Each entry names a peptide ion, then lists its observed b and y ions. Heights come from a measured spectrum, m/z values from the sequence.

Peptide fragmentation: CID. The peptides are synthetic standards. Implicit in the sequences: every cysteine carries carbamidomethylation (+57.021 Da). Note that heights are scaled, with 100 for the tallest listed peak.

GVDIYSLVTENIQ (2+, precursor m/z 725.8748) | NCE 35
260.160 2 y2
272.124 2 b3
374.203 7 y3
385.208 6 b4
503.246 9 y4
548.271 14 b5
604.294 100 y5
635.304 8 b6
703.362 55 y6
748.388 24 b7
816.446 12 y7
847.456 86 b8
903.478 27 y8
948.504 10 b9
1066.542 17 y9
1077.546 14 b10
1179.626 1 y10
1191.589 5 b11
1294.652 1 y11
1304.673 22 b12

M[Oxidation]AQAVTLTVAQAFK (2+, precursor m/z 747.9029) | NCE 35
219.080 3 b2
294.181 4 y2
347.138 15 b3
365.218 10 y3
382.719 1 y7 2+
418.175 15 b4
439.261 1 y8 2+
493.277 18 y4
517.244 33 b5
539.319 1 y10 2+
564.314 26 y5
574.837 1 y11 2+
618.292 11 b6
638.867 6 y12 2+
663.382 18 y6
674.385 4 y13 2+
731.376 24 b7
764.430 41 y7
832.423 10 b8
877.514 26 y8
931.492 6 b9
978.562 100 y9
1002.529 15 b10
1077.630 36 y10
1130.587 9 b11
1148.667 32 y11
1201.625 7 b12
1276.726 10 y12
1347.763 2 y13
1348.693 9 b13

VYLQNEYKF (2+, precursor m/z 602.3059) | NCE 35
263.139 34 b2
294.181 20 y2
376.223 19 b3
457.245 20 y3
471.240 21 y7 2+
504.282 9 b4
519.766 13 b8 2+
552.772 13 y8 2+
586.287 7 y4
618.325 6 b5
700.330 24 y5
747.367 14 b6
828.389 32 y6
910.430 41 b7
941.473 100 y7
1038.526 20 b8
1104.536 7 y8

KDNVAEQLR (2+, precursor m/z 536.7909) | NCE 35
175.119 5 y1
229.124 1 b4 2+
244.129 9 b2
273.156 1 y4 2+
288.203 3 y2
329.164 2 b6 2+
358.172 2 b3
358.208 2 y6 2+
393.193 1 b7 2+
415.230 1 y7 2+
416.262 21 y3
449.735 1 b8 2+
457.241 9 b4
528.278 100 b5
545.304 18 y4
616.341 77 y5
657.320 10 b6
715.410 17 y6
785.379 3 b7
829.453 41 y7
898.463 6 b8
944.480 78 y8

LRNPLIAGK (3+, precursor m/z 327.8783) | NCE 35
138.089 1 y3 2+
147.113 1 y1
192.621 1 b3 2+
194.631 6 y4 2+
204.134 3 y2
241.148 9 b4 2+
251.173 1 y5 2+
270.192 1 b2
275.171 21 y3
297.690 55 b5 2+
299.700 3 y6 2+
354.232 15 b6 2+
356.721 1 y7 2+
384.235 5 b3
388.255 100 y4
434.772 1 y8 2+
481.288 1 b4
501.340 1 y5
594.372 8 b5
598.392 1 y6
707.456 1 b6